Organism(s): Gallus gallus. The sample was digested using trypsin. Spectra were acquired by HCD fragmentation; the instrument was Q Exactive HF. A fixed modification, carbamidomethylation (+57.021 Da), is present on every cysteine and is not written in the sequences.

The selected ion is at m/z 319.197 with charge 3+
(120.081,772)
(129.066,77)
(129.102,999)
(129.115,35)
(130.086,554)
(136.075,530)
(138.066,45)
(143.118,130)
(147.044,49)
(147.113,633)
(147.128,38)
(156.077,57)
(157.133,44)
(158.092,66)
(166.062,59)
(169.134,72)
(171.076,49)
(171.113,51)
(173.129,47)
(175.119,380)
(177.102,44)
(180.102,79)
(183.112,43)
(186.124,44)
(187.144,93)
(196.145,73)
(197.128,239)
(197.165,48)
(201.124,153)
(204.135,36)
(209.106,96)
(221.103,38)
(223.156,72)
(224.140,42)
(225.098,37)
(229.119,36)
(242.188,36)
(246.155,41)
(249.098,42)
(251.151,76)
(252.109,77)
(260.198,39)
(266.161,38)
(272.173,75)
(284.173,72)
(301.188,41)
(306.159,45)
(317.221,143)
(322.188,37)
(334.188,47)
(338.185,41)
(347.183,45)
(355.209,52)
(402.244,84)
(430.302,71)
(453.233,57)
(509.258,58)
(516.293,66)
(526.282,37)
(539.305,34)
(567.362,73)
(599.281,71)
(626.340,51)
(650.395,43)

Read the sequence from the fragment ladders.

Precursor m/z = 319.197, charge = 3+, neutral mass = 954.569 Da.

y ladder, starting at 19.018 for water plus a proton, read from the C-terminus:
y1 147.113: +128.095 = K
y2 260.198: +113.085 = L/I
y3 317.221: +57.023 = G
y4 430.302: +113.081 = L/I
y5 567.362: +137.060 = H
From the end of the y ladder to the whole peptide (MH+): 388.21 = a gap of unknown composition

For the b series, read from the N-terminus and start from a proton (1.007):
b2 242.188: +241.181 = a mass that would fit K + L/I
b4 526.282: +284.094 = a mass that would fit H + M(+15.99)

Given the precursor mass, the b ion at 242.188 and the y ion at 567.362 break bonds that are 147.03 apart: M(+15.99)

These singly charged ions give only part of the sequence: [gap 241.181]M[Oxidation]HLGLK. L stands for leucine or isoleucine, which have the same mass.

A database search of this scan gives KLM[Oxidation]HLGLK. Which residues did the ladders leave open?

241.181 Da is KL, whose residues add up to 241.179.
Its calculated mass is 954.568 Da, and the precursor gives 954.569.

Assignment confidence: confident
Marked peaks: 147.113 [y1], 260.198 [y2], 317.221 [y3], 430.302 [y4], 567.362 [y5], 242.188 [b2], 526.282 [b4], 129.102 [y1-H2O], 130.086 [y1-NH3], 509.258 [b4-NH3]